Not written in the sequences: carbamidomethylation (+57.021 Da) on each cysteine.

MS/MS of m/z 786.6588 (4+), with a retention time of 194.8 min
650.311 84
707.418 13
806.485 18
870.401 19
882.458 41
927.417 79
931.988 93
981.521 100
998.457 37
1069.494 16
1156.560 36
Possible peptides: {"ALDKVEAQWDPRPSLGVVLAAGGYPGDYAK": "90%"}
Monoisotopic mass: 3142.6087 Da
Bonds covered: 9 of 29
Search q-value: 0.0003
Protein: Phosphoribosylamine--glycine ligase (purD, Q88DK2)
Taxon: Pseudomonas putida
Measured neutral mass: 3142.606 Da
Identified fragments: 650.311 is y6 | 870.401 is y8 +GY | 927.417 is y9 +G | 998.457 is y10 +A | 1069.494 is y11 +A | 1156.560 is b10 | 882.458 is b16²⁺ | 931.988 is b17²⁺ +V | 981.521 is b18²⁺ +V

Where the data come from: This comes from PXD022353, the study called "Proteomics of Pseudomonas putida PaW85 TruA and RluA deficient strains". The sample was sourced from Pseudomonas putida KT2440. Sample conditions: strain: PaW85 (KT2440 isogenic); material: whole cells; genotype: truA deletion; medium: M9 glucose + casamino acids; time: mid-log phase. The peptides come from proteins digested with trypsin. MS/MS acquired on LTQ Orbitrap XL.